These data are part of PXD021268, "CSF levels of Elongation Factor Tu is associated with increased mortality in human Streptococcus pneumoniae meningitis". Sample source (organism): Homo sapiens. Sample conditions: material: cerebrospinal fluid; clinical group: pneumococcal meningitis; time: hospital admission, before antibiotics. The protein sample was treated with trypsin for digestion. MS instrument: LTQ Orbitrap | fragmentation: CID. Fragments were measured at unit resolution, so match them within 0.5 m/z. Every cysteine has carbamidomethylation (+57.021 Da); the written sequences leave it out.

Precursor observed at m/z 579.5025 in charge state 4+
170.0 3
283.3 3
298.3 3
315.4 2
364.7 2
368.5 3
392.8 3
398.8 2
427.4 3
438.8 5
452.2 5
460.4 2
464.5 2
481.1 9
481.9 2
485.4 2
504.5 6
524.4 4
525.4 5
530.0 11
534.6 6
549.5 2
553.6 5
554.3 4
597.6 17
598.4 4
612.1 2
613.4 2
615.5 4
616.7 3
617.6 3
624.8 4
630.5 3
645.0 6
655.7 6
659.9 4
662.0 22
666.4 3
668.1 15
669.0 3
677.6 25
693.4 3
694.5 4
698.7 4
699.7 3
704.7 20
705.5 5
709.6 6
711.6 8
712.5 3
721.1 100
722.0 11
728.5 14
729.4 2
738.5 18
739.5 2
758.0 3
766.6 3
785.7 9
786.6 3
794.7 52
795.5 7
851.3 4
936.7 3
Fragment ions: {"481.1": "y12+++", "530.0": "y13+++", "597.6": "y10++", "662.0": "y17-H2O+++ or y17-NH3+++", "677.6": "y11++", "704.7": "y18-H2O+++ or y18-NH3+++", "721.1": "y12++", "728.5": "b6", "729.4": "b6 13C", "785.7": "y13-H2O++ or y13-NH3++", "794.7": "y13++"}
Peptide matches:
  WQQ(+0.98)GNIFSCSVMHEALHNR, probability 50%
  WQQGN(+0.98)IFSCSVMHEALHNR, probability 35%
  WQ(+0.98)QGNIFSCSVMHEALHNR, probability 10%
Species: Homo sapiens | Measured neutral mass: 2313.981 Da